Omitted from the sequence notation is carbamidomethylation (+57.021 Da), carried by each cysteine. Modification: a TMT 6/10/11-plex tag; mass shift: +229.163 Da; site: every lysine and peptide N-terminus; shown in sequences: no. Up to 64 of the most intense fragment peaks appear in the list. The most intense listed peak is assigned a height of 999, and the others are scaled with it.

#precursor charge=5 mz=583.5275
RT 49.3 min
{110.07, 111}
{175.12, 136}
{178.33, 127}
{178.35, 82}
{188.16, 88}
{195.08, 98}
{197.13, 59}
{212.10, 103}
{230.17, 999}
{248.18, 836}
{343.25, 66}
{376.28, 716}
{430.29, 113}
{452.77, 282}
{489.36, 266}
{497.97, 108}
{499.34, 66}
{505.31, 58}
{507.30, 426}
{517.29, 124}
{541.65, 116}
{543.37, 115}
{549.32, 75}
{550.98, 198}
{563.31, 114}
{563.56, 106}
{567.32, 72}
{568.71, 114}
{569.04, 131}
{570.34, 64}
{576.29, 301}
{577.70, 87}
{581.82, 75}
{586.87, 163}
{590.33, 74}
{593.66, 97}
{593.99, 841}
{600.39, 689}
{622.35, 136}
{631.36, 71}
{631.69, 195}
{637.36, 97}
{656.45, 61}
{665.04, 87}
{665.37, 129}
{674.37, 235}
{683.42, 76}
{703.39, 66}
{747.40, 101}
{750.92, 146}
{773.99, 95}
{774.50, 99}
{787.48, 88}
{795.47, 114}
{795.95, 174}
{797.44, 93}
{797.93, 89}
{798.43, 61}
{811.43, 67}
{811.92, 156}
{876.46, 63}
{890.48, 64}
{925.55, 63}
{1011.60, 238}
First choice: AMKDEEKMELQEM[Oxidation]QLK - uncertain, 45%; AMKDEEKMEIQEM[Oxidation]QLK - uncertain, 45%; AMKDEEKM[Oxidation]ELQEMQLK - outside chance, 10%
Peak annotations, taking the likeliest candidate:
  230.17 tag ion
  376.28 y(1)
  452.77 b(4) 2+
  489.36 y(2)
  507.30 b(7) 3+
  517.29 b(5) 2+
  550.98 b(8) 3+
  581.82 b(6) 2+
  593.99 b(9) 3+
  600.39 y(3)-NH3
  631.69 b(10) 3+
  674.37 b(11) 3+
  876.46 y(5)-NH3
  890.48 b(9) 2+

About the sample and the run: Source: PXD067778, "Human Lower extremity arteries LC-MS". Sample source (organism): Homo sapiens. Sample conditions: material: lower extremity artery. The sample was digested using trypsin. The instrument in this experiment was TripleTOF 5600; ions were fragmented by HCD.